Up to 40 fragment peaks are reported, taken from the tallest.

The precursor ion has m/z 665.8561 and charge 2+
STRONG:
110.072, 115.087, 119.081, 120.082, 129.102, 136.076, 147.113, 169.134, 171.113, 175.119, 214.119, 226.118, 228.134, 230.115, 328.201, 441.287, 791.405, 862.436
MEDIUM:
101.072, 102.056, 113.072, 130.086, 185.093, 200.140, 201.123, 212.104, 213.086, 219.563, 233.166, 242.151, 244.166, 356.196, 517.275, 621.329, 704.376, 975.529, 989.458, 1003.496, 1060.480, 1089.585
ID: LGAGGLASSAATAQR
Conf.: 99%
Modifications: none | Calculated monoisotopic mass: 1329.7001 Da | Bond coverage: 7 of 14 | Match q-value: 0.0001 | Protein match: Proline-rich transmembrane protein 1 (PRRT1, Q99946) | Residues: 59-73 | Protein's organism: Homo sapiens
Ions assigned:
101.072 → imm(Q)
171.113 → b(2)
175.119 → y(1)
212.104 → internal SAA-H2O
228.134 → internal GGL
230.115 → internal SAA
242.151 → b(3)
328.201 → a(5)
356.196 → b(5)
704.376 → y(7)
791.405 → y(8)
862.436 → y(9)
975.529 → y(10)
1089.585 → y(12)

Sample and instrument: The sample material stems from Homo sapiens. Recorded for this sample: material: medulla oblongata; clinical group: normal. Peptides were produced with trypsin as the protease. For these measurements the instrument was Q Exactive HF and fragmentation was done by HCD.